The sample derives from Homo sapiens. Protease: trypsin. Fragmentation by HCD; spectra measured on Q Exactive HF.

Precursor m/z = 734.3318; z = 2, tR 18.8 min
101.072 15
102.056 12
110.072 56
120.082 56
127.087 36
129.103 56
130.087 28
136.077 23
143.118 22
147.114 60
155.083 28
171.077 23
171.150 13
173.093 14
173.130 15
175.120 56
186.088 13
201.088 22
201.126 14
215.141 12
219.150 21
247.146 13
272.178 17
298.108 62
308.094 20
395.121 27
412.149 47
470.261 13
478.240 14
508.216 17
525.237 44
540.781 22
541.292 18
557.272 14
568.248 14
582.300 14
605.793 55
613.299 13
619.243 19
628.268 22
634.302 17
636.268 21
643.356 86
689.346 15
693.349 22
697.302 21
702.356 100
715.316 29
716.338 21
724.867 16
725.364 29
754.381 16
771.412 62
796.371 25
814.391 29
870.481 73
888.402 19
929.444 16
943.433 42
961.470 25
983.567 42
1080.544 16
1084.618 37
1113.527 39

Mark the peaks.
147.114: y1 +K, 298.108: y2 +C(triox), 412.149: y3 +N, 525.237: y4 +L, 247.146: b2 +VF, 628.268: b5 +EHD, 715.316: b6 +S, 814.391: b7 +V, 943.433: b8 +E, 129.103: y1-H2O, 130.087: y1-NH3, 395.121: y3-NH3, 508.216: y4-NH3, 636.268: y5-H2O, 697.302: b6-H2O, 796.371: b7-H2O, 219.150: a2, 102.056: Imm-E, 110.072: Imm-H, 120.082: Imm-F

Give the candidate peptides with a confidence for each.
VFEHDSVELNC(triox)K - 0.90

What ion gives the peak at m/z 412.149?
The peak at m/z 412.149 is y3: the last 3 residues (NCK), charge 1+.